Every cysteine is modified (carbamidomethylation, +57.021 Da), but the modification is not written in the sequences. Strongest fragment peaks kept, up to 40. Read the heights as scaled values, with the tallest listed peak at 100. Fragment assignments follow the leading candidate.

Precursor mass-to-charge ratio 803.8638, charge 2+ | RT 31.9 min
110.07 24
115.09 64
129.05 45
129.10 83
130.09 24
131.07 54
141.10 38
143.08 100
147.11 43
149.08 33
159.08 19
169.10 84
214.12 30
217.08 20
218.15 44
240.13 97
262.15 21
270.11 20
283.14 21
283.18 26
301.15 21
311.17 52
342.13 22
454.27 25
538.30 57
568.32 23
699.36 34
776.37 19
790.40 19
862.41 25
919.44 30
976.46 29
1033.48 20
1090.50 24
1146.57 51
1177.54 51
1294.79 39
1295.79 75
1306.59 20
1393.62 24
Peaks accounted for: 147.11 [y1]; 218.15 [y2]; 454.27 [y4]; 568.32 [y5]; 699.36 [y6]; 862.41 [y7]; 976.46 [y8]; 1090.50 [y9]; 1177.54 [y10]; 1306.59 [y11]; 1393.62 [y12]; 143.08 [b2]; 214.12 [b3]; 301.15 [b4]; 129.10 [y1-H2O]; 130.09 [y1-NH3]; 283.14 [b4-H2O]; 115.09 [a2]; 159.08 [internal AS]; 217.08 [internal SE]; 110.07 [immonium H]
Peptide: AAASESNNYMNHVAK [firm, 99%]
Monoisotopic mass: 1605.7206 Da
Precursor mass error: -4.7 ppm
Matched intensity: 48%
Bonds covered: 12 of 14
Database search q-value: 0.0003
Neutral mass: 1605.713 Da

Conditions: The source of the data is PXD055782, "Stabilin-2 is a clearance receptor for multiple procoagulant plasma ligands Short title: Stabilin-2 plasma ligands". The specimen is from Homo sapiens. The sample: material: cultured cells incubated with human plasma; treatment: human plasma and biotin (TurboID proximity labeling); extract: streptavidin pull-down of biotinylated proteins. Proteolysis was carried out with trypsin. The mass spectrometer used was Q Exactive, with HCD as the fragmentation method.